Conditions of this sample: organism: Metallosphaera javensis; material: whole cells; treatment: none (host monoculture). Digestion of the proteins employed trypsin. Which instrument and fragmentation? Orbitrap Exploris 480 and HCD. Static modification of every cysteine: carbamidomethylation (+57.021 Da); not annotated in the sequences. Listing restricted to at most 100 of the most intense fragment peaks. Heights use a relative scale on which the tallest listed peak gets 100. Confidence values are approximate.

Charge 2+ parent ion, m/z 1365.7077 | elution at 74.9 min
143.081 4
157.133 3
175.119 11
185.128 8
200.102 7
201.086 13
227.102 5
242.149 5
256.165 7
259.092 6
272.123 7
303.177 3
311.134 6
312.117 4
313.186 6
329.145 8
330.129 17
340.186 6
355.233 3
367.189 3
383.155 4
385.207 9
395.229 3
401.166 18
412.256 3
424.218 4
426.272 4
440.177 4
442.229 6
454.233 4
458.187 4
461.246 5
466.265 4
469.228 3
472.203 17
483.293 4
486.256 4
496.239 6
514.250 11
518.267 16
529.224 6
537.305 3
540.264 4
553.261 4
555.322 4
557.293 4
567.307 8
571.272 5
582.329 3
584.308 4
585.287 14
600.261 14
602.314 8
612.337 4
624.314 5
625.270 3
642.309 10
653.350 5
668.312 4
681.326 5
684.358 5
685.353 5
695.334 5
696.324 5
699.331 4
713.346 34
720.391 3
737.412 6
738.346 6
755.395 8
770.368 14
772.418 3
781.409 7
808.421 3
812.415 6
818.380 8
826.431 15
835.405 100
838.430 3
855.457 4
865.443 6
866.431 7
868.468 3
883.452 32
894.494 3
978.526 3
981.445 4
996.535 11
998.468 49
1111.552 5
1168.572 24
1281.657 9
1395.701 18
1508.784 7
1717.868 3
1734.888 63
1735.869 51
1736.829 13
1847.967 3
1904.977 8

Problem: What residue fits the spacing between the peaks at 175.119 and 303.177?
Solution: The observed gap, 128.058, agrees with the residue mass of glutamine (Q), 128.059.

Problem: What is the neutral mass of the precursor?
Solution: (m/z − 1.00728) × 2 = 2729.401 Da.

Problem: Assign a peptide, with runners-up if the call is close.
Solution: IAAEEAQLGLPEINLGIYPGYGGTQR [99%]

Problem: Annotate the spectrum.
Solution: 143.08 internal-AA, 157.13 a2, 175.12 y1, 185.13 b2, 200.10 internal-AQ, 201.09 internal-AE, 227.10 internal-PE, 242.15 internal-QL, 256.17 b3, 259.09 internal-EE, 272.12 internal-AAE, 303.18 y2, 311.13 internal-EAQ-H2O, 312.12 internal-AEE-H2O, 313.19 internal-AQL, 329.15 internal-EAQ, 330.13 internal-AEE, 340.19 internal-LPE, 385.21 b4, 401.17 internal-AAEE, 412.26 internal-QLGL, 442.23 internal-EAQL, 458.19 internal-EEAQ, 461.25 y4, 486.26 a5, 496.24 b5-H2O, 514.25 b5, 518.27 y5, 557.29 a6, 585.29 b6, 681.33 y6, 685.35 a7, 695.33 b7-H2O, 696.32 b7-NH3, 713.35 b7, 738.35 y7, 808.42 b8-H2O, 818.38 y8-NH3, 826.43 b8, 835.41 y8, 855.46 a9, 865.44 b9-H2O, 866.43 b9-NH3, 883.45 b9, 978.53 b10-H2O, 981.45 y9-NH3, 996.54 b10, 998.47 y9, 1111.55 y10, 1168.57 y11, 1281.66 y12, 1395.70 y13, 1508.78 y14, 1717.87 y16-NH3, 1734.89 y16, 1847.97 y17, 1904.98 y18

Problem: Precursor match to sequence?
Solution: The theoretical value, m/z 1365.7085, yields a relative error of -0.6 ppm.

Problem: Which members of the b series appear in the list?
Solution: b2, b3, b4, b5, b6, b7, b8, b9 and b10.

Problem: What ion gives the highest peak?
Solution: The identity of the m/z 835.405 peak is y8: the last 8 residues (PGYGGTQR), charge 1+.